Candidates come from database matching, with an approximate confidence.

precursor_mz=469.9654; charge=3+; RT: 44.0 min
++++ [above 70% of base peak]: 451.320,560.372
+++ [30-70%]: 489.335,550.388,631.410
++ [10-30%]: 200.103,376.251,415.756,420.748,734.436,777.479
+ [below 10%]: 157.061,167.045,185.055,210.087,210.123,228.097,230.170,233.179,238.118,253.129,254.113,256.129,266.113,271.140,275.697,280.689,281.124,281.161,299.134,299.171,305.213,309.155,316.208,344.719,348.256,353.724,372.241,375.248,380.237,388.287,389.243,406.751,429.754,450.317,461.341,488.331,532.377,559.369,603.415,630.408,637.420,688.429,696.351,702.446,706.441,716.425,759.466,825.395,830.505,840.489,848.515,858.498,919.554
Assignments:
451.32 y1 +K(tmtpro)
777.48 y5
389.24 y5²⁺
848.52 y6 +A
919.55 y7 +A
489.34 b2 +(tmtpro)-LA
560.37 b3 +A
631.41 b4 +A
759.47 y5-H2O
380.24 y5-H2O²⁺
830.51 y6-H2O
415.76 y6-H2O²⁺
461.34 a2
532.38 a3
603.42 a4
238.12 internal PTG-H2O
256.13 internal PTG
305.21 intact tag
Candidate: (tmtpro)-LAAAPTGAK(tmtpro)
Match confidence: 95%
Formula: C51[13C]14H112N12[15N]4O17; Calculated mass: 1406.8742 Da; Precursor error: +0.1 ppm; Explained intensity: 62%; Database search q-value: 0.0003; Source protein: RNA exonuclease 1 homolog (REXO1, Q8N1G1); Location: 741-749; Species: Homo sapiens; Stretches of unproven order: L1-A2, P5-A8

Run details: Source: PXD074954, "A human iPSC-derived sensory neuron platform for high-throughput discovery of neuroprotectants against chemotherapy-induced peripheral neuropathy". The sample under study is from Homo sapiens. The sample: run type: fraction series; extract: Fe-NTA phosphopeptide enrichment; fraction: 7. The digesting enzyme was trypsin. Fragment spectra were generated by HCD and measured on Orbitrap Ascend.